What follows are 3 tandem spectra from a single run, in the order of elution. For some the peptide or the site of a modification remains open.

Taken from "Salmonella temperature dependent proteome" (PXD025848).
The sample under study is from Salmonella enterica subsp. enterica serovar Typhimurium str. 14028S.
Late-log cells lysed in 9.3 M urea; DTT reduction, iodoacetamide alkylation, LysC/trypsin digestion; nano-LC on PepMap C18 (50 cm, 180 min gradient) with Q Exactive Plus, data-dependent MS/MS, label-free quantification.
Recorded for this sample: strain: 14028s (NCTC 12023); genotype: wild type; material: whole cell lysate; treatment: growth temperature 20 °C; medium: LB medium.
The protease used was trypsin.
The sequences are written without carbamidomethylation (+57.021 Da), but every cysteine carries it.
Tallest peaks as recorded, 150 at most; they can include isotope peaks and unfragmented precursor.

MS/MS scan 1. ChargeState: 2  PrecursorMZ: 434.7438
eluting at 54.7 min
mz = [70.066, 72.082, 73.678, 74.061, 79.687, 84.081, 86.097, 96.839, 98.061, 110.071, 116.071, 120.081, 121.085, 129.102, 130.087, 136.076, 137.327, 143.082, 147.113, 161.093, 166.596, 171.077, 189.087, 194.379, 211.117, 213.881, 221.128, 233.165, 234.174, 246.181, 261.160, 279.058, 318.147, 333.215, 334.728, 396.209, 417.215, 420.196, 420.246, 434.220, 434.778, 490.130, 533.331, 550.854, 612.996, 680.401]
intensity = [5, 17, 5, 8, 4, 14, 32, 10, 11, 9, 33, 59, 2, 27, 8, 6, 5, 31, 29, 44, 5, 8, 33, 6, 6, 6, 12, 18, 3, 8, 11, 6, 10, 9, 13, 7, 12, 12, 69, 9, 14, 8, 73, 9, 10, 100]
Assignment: STFISSVK, probability 99%
Annotation:
immonium V 72.08
immonium T 74.06
immonium K-NH3 84.08
immonium L/I 86.10
immonium F 120.08
immonium F+i 121.09
y1-H2O 129.10
y1-NH3 130.09
y1 147.11
a2 161.09
b2-H2O 171.08
b2 189.09
int. FI-CO 233.17
y2 246.18
int. FI 261.16
b3-H2O 318.15
y3 333.22
y4 420.25
y5 533.33
y6 680.40

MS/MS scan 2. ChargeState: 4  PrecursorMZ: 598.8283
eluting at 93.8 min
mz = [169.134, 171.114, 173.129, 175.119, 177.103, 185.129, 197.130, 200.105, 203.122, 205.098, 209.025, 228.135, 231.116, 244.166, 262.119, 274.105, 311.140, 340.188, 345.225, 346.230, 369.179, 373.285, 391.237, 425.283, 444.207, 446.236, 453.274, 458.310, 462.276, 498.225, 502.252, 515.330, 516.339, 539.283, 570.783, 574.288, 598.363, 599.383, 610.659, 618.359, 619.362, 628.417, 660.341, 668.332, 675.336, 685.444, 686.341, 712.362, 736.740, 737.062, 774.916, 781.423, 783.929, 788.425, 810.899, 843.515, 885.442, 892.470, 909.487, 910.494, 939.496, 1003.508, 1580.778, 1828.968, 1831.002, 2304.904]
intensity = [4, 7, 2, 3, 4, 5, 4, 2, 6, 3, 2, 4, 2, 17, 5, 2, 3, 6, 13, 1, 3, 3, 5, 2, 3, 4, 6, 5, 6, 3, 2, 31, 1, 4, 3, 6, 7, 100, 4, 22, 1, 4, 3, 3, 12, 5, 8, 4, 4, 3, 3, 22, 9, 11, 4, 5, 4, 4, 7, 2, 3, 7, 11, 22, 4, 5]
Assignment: LAPVGDKVTDKDYFGTGLGIAVR, probability 90%
Annotation:
y1 175.12
b2 185.13
y3 345.23
y3+i 346.23
int. PVGD 369.18
y4 458.31
y5 515.33
y5+i 516.34
y6 628.42
y7 685.44
y21³⁺ 736.74
y9 843.52
b18²⁺ 939.50
Further peaks fit a co-eluting peptide: AVGESLEAQQYGVAFPK (3+, m/z 598.64): b2 171.11, b3 228.14, y2 244.17, y3 391.24, y4 462.28, b7 686.34, y7 781.42, y8 909.49

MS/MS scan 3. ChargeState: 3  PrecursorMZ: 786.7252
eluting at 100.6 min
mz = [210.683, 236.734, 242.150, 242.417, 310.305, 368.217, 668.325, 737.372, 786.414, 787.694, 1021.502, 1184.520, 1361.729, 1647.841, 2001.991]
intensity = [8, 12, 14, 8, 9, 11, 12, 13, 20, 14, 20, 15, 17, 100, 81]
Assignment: AGLDPEQPPKTWQELADYTAK, probability 60%
Annotation:
b3 242.15
y6 668.33
y9-NH3 1021.50
y14 1647.84
y17 2001.99